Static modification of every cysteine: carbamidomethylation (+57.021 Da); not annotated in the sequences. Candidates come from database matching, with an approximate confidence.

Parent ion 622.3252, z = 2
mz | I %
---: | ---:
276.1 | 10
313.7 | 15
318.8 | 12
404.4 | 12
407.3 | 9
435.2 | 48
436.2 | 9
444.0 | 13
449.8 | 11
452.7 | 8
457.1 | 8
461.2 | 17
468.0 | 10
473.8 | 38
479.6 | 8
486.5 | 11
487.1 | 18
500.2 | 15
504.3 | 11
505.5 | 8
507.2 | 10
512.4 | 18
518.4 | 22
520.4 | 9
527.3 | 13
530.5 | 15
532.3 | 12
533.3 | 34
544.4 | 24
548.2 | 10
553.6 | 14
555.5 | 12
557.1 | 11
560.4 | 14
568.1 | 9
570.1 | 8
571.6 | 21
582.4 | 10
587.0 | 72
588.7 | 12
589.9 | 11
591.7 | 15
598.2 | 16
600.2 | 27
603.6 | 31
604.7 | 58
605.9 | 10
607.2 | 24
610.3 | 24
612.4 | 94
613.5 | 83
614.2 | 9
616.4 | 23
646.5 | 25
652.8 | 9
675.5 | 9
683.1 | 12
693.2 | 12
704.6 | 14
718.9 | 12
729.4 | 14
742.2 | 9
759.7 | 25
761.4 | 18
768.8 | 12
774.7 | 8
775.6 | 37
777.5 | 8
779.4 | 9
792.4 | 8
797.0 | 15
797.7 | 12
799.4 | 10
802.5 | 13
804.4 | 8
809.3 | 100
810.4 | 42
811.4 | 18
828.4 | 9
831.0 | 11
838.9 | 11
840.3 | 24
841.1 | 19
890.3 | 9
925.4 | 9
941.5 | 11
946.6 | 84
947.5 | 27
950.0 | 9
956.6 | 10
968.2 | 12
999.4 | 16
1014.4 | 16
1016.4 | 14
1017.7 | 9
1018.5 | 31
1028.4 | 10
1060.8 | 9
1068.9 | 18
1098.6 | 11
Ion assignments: 404.4 = y(3)+ +TQR, 533.3 = y(4)+ +E, 646.5 = y(5)+ +L, 809.3 = y(6)+ +Y, 946.6 = y(7)+ +H, 473.8 = y(7)++, 435.2 = b(4)+, 598.2 = b(5)+ +Y, 941.5 = b(8)+ +LET, 407.3 = a(4)+, 436.2 = b(4)+ 13C, 810.4 = y(6)+ 13C, 947.5 = y(7)+ 13C
Putative peptide: [Acetyl]-AALHYLETQR (near certain, 99%)
Modified residues: acetylation on the N-terminus; Molecular formula: C55H86N16O17; Error: +0.1 ppm; Intensity explained: 24%; Observed mass: 1242.636 Da; Order not fixed by the main ion series: A1-L3, Q9-R10

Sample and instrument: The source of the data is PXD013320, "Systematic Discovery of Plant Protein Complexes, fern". Sampled organism(s): Ceratopteris richardii. Proteins were proteolysed with trypsin. The measurements were made on Orbitrap Fusion. Fragments were measured at unit resolution, so match them within 0.5 m/z.